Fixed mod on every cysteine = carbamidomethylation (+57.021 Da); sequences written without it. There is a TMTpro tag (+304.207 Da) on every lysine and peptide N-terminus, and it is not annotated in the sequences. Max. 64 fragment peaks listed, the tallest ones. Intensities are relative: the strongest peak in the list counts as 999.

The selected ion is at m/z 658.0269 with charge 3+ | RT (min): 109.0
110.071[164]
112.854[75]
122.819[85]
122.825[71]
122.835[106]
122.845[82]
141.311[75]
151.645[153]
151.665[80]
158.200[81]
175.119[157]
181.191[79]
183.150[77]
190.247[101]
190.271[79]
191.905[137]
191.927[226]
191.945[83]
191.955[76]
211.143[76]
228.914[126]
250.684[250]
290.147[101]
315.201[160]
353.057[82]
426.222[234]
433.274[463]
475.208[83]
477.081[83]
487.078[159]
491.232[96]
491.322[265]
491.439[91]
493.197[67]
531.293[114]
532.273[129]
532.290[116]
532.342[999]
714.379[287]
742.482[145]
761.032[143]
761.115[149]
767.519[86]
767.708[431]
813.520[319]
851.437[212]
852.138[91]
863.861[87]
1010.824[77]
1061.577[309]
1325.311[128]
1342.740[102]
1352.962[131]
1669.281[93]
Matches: {"QVPIAPLHLS[Phospho]LEDR": 0.99}
Modifications: phosphorylation on S10; Bonds covered: 8 of 13; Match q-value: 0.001; Neutral mass: 1971.059 Da
Assigned peaks: immonium H = 110.071, y1 = 175.119, int PI-CO = 183.150, int PI = 211.143, y2 = 290.147, y7-H3PO4++ = 426.222, b1 = 433.274, y7++ = 475.208, y9-H3PO4++ = 531.293, y4 = 532.273, b2 = 532.342, y6-H3PO4 = 714.379, b4 = 742.482, b5 = 813.520, y7-H3PO4 = 851.437, y9-H3PO4 = 1061.577, y12-H3PO4 = 1342.740

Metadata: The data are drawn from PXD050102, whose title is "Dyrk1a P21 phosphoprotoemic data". Sample from Mus musculus. Recorded for this sample: material: whole brain; time: postnatal day 21; extract: phosphopeptide immunoaffinity enrichment. Digestion of the proteins employed trypsin. The instrument was Orbitrap Fusion, and the fragmentation method was HCD.